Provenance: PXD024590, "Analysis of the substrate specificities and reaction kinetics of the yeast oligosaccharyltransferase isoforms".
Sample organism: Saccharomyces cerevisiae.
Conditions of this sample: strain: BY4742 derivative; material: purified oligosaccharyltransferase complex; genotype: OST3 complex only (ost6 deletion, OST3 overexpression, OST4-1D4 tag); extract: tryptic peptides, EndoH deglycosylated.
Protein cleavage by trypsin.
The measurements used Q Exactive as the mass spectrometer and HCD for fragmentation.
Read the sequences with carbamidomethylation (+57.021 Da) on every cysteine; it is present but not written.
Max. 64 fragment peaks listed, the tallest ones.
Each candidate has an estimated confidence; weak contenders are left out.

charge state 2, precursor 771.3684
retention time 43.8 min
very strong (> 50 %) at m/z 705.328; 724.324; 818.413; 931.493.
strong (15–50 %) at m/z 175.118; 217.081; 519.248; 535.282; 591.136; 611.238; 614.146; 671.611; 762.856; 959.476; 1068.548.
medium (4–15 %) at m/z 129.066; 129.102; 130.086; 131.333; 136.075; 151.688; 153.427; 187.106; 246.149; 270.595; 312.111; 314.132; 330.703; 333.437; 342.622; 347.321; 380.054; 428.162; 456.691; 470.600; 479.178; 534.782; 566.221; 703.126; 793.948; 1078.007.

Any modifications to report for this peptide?
The answer is no.

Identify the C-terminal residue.
Residue: arginine (R).

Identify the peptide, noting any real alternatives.
  SEEQHLLWETNR, 0.99

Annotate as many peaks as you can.
| m/z | ion |
|---|---|
| 175.118 | y1 |
| 217.081 | b2 |
| 519.248 | y4 |
| 534.782 | y8++ |
| 535.282 | y8++ isotope |
| 611.238 | b5 |
| 705.328 | y5 |
| 724.324 | b6 |
| 762.856 | parent-NH3++ |
| 818.413 | y6 |
| 931.493 | y7 |
| 1068.548 | y8 |

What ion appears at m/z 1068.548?
m/z 1068.548, ion y8, the last 8 residues (HLLWETNR), charge 1+.

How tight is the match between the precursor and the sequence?
Calculation gives m/z 771.3708, hence an error of -3.1 ppm.